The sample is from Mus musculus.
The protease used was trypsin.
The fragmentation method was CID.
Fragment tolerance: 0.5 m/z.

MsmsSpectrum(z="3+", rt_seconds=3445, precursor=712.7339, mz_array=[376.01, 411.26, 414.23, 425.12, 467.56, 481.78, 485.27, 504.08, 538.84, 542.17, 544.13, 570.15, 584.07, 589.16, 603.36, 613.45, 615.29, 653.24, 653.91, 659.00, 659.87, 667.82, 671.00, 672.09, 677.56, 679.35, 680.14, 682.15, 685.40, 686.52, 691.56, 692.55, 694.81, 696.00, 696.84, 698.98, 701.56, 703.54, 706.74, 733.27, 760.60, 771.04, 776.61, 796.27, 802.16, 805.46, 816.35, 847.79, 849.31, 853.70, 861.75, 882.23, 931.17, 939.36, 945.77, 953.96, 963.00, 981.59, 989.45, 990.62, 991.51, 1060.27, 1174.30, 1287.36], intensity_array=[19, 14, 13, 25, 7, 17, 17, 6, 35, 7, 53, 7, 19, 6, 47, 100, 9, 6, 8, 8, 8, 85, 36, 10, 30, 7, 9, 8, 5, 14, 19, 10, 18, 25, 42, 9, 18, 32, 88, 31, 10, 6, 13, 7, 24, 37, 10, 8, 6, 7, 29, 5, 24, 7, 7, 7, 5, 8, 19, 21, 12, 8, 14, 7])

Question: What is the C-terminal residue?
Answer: R (arginine).

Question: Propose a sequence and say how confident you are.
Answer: [TMT6plex]-K[TMT6plex]YVLNEEMSGLPAAR
Posterior probability: 0.99
Lower-ranked matches: none

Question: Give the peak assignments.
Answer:
414.23  y4
584.07  y6
671.00  y7
802.16  y8
931.17  y9
1060.27  y10
1174.30  y11
1287.36  y12
376.01  b2 2+
849.31  b3
425.12  b3 2+
481.78  b4 2+
538.84  b5 2+
603.36  b6 2+
667.82  b7 2+
733.27  b8 2+
776.61  b9 2+
805.46  b10 2+
861.75  b11 2+
945.77  b13 2+
981.59  b14 2+
653.24  y7-H2O
796.27  b10-H2O 2+
706.74  p-H2O 3+
672.09  y7 isotope

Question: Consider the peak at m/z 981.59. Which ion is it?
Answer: It is b14 2+ at m/z 981.59: the first 14 residues (KYVLNEEMSGLPAA), charge 2+.

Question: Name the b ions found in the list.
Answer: b2, b3, b4, b5, b6, b7, b8, b9, b10, b11, b13 and b14.

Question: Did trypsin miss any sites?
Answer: n = 1; after K1.